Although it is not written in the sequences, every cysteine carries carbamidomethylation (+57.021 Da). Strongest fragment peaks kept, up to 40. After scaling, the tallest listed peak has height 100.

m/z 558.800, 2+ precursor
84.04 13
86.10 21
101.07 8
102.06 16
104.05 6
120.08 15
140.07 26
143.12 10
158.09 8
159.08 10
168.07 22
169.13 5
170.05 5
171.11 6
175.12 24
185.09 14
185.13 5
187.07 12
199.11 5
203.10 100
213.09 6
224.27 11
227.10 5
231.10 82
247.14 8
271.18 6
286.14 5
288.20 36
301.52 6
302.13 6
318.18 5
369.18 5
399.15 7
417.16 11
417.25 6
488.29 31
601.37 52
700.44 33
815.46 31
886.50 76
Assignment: TEADVLAELR (near certain, 99%)
PTMs: none
Calculated mass: 1115.5823 Da
Intensity explained: 79%
Stretches of unproven order: T1-E2
What each peak is:
m/z 175.12: y1
m/z 288.20: y2
m/z 417.25: y3
m/z 488.29: y4
m/z 601.37: y5
m/z 700.44: y6
m/z 815.46: y7
m/z 886.50: y8
m/z 231.10: b2
m/z 302.13: b3
m/z 417.16: b4
m/z 158.09: y1-NH3
m/z 271.18: y2-NH3
m/z 213.09: b2-H2O
m/z 399.15: b4-H2O
m/z 203.10: a2
m/z 159.08: int AD-CO
m/z 185.13: int LA
m/z 187.07: int AD
m/z 286.14: int ADV
m/z 84.04: immonium E-H2O
m/z 86.10: immonium L/I
m/z 102.06: immonium E

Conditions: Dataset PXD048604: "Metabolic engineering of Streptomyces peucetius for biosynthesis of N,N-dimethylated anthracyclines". The sample derives from Streptomyces peucetius subsp. caesius. Protease for the digest: trypsin. The instrument was Q Exactive HF, and the fragmentation method was HCD.